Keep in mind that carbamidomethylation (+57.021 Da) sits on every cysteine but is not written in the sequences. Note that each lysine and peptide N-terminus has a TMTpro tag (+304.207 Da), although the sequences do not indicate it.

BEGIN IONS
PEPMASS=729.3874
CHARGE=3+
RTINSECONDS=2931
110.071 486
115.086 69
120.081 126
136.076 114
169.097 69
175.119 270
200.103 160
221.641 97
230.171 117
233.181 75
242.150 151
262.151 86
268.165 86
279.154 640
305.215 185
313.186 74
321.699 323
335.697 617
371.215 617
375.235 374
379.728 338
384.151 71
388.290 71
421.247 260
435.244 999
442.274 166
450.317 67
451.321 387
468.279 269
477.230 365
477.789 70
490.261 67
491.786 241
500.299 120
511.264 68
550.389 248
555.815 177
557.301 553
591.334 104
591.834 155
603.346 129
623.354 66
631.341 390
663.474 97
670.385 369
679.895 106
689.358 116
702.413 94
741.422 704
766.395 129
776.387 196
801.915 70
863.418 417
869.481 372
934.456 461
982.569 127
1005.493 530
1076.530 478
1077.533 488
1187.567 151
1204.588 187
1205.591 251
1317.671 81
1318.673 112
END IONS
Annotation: 175.119 [y1], 262.151 [y2], 375.235 [y3], 490.261 [y4], 689.358 [y6], 776.387 [y7], 863.418 [y8], 934.456 [y9], 1005.493 [y10], 1076.530 [y11], 1204.588 [y12], 1317.671 [y13], 442.274 [b1], 221.641 [b1 2+], 557.301 [b2], 279.154 [b2 2+], 670.385 [b3], 335.697 [b3 2+], 741.422 [b4], 371.215 [b4 2+], 869.481 [b5], 435.244 [b5 2+], 982.569 [b6], 491.786 [b6 2+], 555.815 [b7 2+], 591.334 [b8 2+], 1187.567 [y12-NH3], 200.103 [AQ internal], 242.150 [QL internal], 313.186 [LAQ internal], 110.071 [imm. H], 305.215 [intact tag], 1077.533 [y11 13C], 1205.591 [y12 13C], 1318.673 [y13 13C]
Candidates, best first:
1. HDLAQLQAAASSAQDLSR: 99%
Calculated mass: 2185.1412 Da | Precursor mass error: -0.4 ppm | Matched intensity: 71% | Organism: Homo sapiens

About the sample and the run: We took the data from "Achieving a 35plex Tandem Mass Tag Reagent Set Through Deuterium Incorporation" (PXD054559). Taxon: Homo sapiens. Experimental condition: material: cells. Proteins were proteolysed with trypsin. Fragmentation: HCD.